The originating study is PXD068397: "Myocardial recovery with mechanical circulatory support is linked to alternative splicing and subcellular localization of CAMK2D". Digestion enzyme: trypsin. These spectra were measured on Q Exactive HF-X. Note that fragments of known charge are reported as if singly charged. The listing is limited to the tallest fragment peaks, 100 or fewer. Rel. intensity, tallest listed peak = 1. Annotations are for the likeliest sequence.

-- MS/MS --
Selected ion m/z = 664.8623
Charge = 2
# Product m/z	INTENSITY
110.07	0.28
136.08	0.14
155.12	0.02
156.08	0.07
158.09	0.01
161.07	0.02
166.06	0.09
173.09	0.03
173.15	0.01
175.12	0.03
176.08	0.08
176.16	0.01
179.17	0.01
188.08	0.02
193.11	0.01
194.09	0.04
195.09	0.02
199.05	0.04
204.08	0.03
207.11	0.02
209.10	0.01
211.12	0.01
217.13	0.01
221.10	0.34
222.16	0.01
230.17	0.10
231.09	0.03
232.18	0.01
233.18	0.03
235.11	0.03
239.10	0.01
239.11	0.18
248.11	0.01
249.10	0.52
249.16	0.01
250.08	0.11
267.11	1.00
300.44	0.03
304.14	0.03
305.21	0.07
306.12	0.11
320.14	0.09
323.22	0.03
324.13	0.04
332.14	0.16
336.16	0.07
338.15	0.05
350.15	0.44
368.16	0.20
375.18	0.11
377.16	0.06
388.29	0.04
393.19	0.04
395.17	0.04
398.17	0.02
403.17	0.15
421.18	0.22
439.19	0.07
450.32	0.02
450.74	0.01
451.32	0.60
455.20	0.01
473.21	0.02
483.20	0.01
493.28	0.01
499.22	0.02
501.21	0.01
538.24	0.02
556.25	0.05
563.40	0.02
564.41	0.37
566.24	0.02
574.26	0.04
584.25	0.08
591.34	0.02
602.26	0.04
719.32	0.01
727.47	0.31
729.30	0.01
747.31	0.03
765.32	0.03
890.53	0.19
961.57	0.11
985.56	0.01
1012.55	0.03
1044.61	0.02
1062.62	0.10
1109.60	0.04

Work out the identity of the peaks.
110.07 = imm(H), 136.08 = imm(Y), 173.09 = internal-TA, 207.11 = internal-AY-CO, 235.11 = internal-AY, 239.11 = a2, 249.10 = b2-H2O, 267.11 = b2, 305.21 = intact tag, 336.16 = internal-TAY, 350.15 = b3-H2O, 368.16 = b3, 398.17 = internal-AYY, 421.18 = b4-H2O, 439.19 = b4, 451.32 = y1, 473.21 = internal-HTAY, 499.22 = internal-TAYY, 564.41 = y2, 574.26 = a5, 584.25 = b5-H2O, 591.34 = y7-H2O 2+, 602.26 = b5, 727.47 = y3, 747.31 = b6-H2O, 765.32 = b6, 890.53 = y4, 961.57 = y5, 1044.61 = y6-H2O, 1062.62 = y6

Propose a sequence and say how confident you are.
EHTAYYIK[+304.2071]
ID confidence: confident, 99%

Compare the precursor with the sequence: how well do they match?
With a calculated m/z of 664.8621, the error comes to +0.3 ppm.

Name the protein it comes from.
Cytochrome b-c1 complex subunit 1, mitochondrial (UQCRC1, P31930), residues 127 to 134.

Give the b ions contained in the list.
b2, b3, b4, b5 and b6.